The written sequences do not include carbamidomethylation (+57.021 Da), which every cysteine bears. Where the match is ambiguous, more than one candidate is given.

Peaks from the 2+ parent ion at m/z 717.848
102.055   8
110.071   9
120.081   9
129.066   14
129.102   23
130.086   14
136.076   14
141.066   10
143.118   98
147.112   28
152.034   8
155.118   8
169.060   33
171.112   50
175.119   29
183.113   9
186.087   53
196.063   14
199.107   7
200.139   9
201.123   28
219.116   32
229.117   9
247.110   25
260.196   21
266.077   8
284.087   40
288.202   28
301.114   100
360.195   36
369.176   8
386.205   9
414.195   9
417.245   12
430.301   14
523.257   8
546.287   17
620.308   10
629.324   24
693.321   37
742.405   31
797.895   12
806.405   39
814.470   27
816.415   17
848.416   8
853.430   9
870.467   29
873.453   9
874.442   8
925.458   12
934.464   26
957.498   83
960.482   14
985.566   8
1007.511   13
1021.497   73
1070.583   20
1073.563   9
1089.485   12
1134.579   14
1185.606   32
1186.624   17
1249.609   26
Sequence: GQDLSQIM(ox)EEIR - near certain, 99%
Cleavages seen: 10 of 11 | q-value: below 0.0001 | Neutral mass: 1433.681 Da
Peak identities: 102.055: imm. E; 169.060: b2-NH3; 175.119: y1; 186.087: b2; 284.087: b3-NH3; 288.202: y2; 301.114: b3; 386.205: a4; 414.195: b4; 417.245: y3; 546.287: y4; 629.324: y5-CH4SO; 693.321: y5; 742.405: y6-CH4SO; 806.405: y6; 870.467: y7-CH4SO; 934.464: y7; 957.498: y8-CH4SO; 1021.497: y8; 1070.583: y9-CH4SO; 1134.579: y9; 1185.606: y10-CH4SO; 1249.609: y10

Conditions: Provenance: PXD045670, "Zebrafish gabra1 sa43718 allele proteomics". The sample analysed here came from Danio rerio. The sample: material: whole brain homogenate. The digestion used trypsin. Source instrument: Q Exactive.